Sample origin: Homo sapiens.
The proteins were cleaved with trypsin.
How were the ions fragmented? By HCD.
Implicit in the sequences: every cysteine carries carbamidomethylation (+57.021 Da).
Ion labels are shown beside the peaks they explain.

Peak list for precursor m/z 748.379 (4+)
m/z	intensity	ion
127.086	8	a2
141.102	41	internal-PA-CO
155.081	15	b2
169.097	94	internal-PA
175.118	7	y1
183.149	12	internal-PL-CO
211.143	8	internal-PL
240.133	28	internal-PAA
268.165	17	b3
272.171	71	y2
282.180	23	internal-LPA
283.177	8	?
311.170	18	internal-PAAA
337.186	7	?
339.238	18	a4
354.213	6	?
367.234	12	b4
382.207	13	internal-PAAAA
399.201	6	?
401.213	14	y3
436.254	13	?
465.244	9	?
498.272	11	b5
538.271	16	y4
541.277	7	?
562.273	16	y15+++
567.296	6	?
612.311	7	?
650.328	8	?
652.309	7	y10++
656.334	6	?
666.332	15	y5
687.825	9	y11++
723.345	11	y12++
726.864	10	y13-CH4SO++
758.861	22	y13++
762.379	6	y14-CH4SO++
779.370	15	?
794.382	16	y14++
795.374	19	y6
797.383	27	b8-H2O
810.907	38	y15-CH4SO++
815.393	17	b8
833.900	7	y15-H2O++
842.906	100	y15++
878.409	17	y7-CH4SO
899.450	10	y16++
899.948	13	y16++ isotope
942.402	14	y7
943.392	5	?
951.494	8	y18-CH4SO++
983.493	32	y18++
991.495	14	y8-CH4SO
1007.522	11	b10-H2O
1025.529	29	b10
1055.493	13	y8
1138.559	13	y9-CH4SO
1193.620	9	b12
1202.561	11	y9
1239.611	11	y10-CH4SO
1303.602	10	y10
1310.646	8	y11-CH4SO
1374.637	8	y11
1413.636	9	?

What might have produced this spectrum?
{"GPLVMTESPLPALPAAAATFLM(ox)EQHEPR": "99%"}

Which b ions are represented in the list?
b2, b3, b4, b5, b8, b10 and b12.

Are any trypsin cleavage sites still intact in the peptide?
No, none.

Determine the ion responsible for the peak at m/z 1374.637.
At m/z 1374.637: y11, corresponding to the last 11 residues (ATFLMEQHEPR), charge 1+.